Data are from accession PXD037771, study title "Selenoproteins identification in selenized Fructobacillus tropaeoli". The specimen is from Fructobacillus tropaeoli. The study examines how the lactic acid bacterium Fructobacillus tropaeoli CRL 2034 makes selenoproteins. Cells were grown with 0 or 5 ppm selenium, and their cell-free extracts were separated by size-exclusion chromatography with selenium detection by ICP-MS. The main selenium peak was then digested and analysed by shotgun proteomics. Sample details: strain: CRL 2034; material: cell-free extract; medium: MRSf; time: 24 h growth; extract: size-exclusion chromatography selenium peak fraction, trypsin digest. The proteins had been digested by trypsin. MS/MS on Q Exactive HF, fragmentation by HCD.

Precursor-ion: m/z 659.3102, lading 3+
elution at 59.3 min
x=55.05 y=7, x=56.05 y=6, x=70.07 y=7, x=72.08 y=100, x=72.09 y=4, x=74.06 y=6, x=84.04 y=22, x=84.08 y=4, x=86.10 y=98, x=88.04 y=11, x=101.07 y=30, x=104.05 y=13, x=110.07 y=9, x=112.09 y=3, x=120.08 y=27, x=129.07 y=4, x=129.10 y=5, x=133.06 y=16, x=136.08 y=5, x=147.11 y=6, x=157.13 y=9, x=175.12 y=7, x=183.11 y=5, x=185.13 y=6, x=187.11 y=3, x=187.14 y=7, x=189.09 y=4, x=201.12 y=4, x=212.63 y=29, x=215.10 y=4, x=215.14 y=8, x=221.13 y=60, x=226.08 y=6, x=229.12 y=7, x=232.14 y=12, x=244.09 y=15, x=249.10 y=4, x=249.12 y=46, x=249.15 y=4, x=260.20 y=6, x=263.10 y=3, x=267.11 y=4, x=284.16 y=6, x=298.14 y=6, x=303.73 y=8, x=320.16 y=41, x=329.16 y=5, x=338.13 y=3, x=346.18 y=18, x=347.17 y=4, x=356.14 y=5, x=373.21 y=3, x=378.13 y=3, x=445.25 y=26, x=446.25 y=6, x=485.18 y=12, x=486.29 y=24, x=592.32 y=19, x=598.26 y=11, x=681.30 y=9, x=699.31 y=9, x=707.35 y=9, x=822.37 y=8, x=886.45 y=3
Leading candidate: MSHELTLDQVDDFVNGR (prob. 0.99)
Modified residues: none; Molecular formula: C83H130N24O30S; Calculated mass: 1974.9105 Da; Backbone bonds with an ion: 11 of 16; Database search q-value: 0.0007; Observed mass: 1974.909 Da; Order not shown by the fragments: M1-H3, L7-V10
Peaks accounted for:
V immonium	72.08
T immonium	74.06
E-18 immonium	84.04
L/I immonium	86.10
D immonium	88.04
Q immonium	101.07
M immonium	104.05
H immonium	110.07
R-17 immonium	112.09
F immonium	120.08
y_1	175.12
int. VD-28	187.11
int. LT-28	187.14
int. LD-28	201.12
int. VD	215.10
int. LT	215.14
int. LD	229.12
y_2	232.14
int. DQ	244.09
int. HE-18	249.10
int. DF	263.10
int. HE	267.11
y_3-17	329.16
b_3-18	338.13
y_3	346.18
b_3	356.14
int. DDF	378.13
y_4	445.25
b_4	485.18
y_5	592.32
b_5	598.26
b_6-18	681.30
b_6	699.31
y_6	707.35
y_7	822.37